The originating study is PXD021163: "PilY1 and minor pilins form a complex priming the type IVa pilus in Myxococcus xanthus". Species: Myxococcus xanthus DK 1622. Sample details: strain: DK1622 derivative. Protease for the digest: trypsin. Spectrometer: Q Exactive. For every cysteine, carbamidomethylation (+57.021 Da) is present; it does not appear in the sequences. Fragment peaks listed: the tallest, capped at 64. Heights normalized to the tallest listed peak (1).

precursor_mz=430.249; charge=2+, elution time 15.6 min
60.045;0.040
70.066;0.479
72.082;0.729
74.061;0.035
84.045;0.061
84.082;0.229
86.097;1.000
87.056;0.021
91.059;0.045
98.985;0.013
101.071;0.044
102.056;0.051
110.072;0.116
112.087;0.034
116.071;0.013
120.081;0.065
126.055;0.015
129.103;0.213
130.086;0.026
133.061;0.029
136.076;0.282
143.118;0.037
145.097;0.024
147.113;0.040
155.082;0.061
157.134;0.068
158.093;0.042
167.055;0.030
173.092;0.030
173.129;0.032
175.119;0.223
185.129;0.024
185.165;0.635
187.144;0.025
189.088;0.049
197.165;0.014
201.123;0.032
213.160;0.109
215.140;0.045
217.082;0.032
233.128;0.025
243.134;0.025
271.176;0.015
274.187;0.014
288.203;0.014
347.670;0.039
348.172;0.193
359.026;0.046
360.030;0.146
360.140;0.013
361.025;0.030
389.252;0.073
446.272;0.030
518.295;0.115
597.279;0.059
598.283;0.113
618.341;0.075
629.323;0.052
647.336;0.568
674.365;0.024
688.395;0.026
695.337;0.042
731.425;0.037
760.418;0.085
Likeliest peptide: VIEETLR
How sure: 99%
Alternative assignments: none in contention
Modifications: none
Chemical formula: C37H66N10O13
Cleavages seen: 6 of 6
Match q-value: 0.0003
Observed mass: 858.483 Da
Order not fixed by the main ion series: none
Peak identities:
m/z 175.119: y1
m/z 288.203: y2
m/z 389.252: y3
m/z 518.295: y4
m/z 647.336: y5
m/z 760.418: y6
m/z 213.160: b2
m/z 158.093: y1-NH3
m/z 271.176: y2-NH3
m/z 629.323: y5-H2O
m/z 185.165: a2
m/z 187.144: int(TL-CO)
m/z 215.140: int(TL)
m/z 243.134: int(IE)
m/z 360.140: int(EET)
m/z 72.082: imm(V)
m/z 74.061: imm(T)
m/z 84.045: imm(E-H2O)
m/z 86.097: imm(L/I)
m/z 102.056: imm(E)
m/z 112.087: imm(R-NH3)